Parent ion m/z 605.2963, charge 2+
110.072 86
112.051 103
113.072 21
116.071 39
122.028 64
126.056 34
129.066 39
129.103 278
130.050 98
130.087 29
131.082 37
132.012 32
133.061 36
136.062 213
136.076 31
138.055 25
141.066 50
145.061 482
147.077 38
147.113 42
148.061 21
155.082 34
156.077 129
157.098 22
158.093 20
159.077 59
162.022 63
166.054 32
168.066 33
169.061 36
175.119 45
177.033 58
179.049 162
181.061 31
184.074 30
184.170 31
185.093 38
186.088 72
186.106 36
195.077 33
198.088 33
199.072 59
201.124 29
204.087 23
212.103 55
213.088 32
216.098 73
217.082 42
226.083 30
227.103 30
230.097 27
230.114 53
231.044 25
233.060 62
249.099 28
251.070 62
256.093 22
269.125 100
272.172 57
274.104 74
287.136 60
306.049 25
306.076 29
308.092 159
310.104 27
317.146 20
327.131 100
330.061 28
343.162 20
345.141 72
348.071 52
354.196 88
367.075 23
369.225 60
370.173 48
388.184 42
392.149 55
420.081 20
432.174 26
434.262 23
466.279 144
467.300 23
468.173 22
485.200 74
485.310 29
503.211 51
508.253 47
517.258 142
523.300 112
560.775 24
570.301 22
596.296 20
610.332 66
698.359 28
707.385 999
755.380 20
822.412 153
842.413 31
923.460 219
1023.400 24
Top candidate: ASQTDPSGPPPR
Match confidence: very high, 99%
Calculated mass: 1208.5786 Da
Explained intensity: 42%
Backbone bonds with an ion: 10 of 11
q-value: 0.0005
Source protein: Reticulophagy regulator 3 (Retreg3, Q9CQV4)
Protein's organism: Mus musculus
Residues the ladder does not order: A1-S2
Fragment ions:
a2	131.082
b2-H2O	141.066
y1-NH3	158.093
b2	159.077
y1	175.119
b3-H2O	269.125
y2	272.172
b3	287.136
int(SQT)	317.146
int(QTD-H2O)	327.131
int(QTD)	345.141
y7++	354.196
y3	369.225
b4-H2O	370.173
b4	388.184
int(SQTD)	432.174
y4	466.279
b5-H2O	485.200
b5	503.211
y10-H2O++	517.258
y5	523.300
y11-H2O++	560.775
precursor-H2O++	596.296
y6	610.332
y7	707.385
y8	822.412
y9	923.460

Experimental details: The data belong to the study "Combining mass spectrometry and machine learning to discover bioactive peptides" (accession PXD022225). This sample is of Mus musculus origin. Heat-stabilized tissue extracted with 0.5% acetic acid or 6 M urea, 10 kDa MWCO filtration, C8 StageTips, no reduction/alkylation; nano-LC C18 160 min gradient on Q Exactive/QE HF, top6 HCD DDA. The sample: material: liver; strain: C57BL/KS; genotype: Lepr db/+; health: lean control; time: age 15 weeks. The peptides under study were measured in the absence of a protease digestion step. Precursors were fragmented using HCD.